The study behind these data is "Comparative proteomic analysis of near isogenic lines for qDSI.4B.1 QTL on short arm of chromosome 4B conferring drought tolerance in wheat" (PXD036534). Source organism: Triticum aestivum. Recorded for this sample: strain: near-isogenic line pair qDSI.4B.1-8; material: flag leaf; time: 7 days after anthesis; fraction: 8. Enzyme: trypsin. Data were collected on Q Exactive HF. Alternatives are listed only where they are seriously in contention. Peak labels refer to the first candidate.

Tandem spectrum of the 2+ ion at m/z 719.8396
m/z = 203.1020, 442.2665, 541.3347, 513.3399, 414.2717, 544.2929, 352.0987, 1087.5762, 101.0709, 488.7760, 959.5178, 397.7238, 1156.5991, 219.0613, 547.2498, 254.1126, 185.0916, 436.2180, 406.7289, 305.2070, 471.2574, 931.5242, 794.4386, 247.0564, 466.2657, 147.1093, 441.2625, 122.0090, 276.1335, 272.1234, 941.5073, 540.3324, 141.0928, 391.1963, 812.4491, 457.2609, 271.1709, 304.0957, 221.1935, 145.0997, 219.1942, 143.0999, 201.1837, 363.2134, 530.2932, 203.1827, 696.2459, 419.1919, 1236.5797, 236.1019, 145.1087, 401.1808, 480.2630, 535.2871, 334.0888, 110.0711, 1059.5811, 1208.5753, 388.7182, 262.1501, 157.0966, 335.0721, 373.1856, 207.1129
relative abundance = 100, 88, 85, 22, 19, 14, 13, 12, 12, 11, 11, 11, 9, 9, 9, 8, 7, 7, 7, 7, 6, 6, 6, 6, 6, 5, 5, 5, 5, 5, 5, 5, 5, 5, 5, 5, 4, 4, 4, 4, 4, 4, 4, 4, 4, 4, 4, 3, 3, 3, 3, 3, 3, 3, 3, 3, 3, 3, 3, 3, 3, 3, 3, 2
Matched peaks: 203.1020 y2+ +PS | 352.0987 y3+ +C[+45.9877] | 442.2665 b1+ +[+304.2054]-H | 541.3347 b2+ +V | 812.4491 b5+ +PSS | 406.7289 b5++ | 959.5178 b6+ +F | 480.2630 b6++ | 1087.5762 b7+ +Q | 544.2929 b7++ | 1236.5797 b8+ +C[+45.9877] | 185.0916 y2-H2O+ | 334.0888 y3-H2O+ | 696.2459 y6-H2O+ | 794.4386 b5-H2O+ | 397.7238 b5-H2O++ | 941.5073 b6-H2O+ | 471.2574 b6-H2O++ | 535.2871 b7-H2O++ | 414.2717 a1+ | 513.3399 a2+ | 931.5242 a6+ | 1059.5811 a7+ | 1208.5753 a8+ | 219.0613 internal C[+45.9877]P-CO | 247.0564 internal C[+45.9877]P | 254.1126 internal PSS-H2O | 272.1234 internal PSS | 276.1335 internal FQ | 419.1919 internal PSSF | 547.2498 internal PSSFQ | 101.0709 imm. Q | 110.0711 imm. H
Call: [+304.2054]-HVPSSFQC[+45.9877]PS
ID confidence: 99%
Other possibilities: none
Mods: an iTRAQ 8-plex tag on the N-terminus and methylthio (MMTS) blocking on C8; Molecular formula: C55[13C]7H95N16[15N]O18S2; Precursor error: -2.9 ppm; Measured neutral mass: 1437.665 Da; Residues whose order the peaks leave open: P3-S5, P9-S10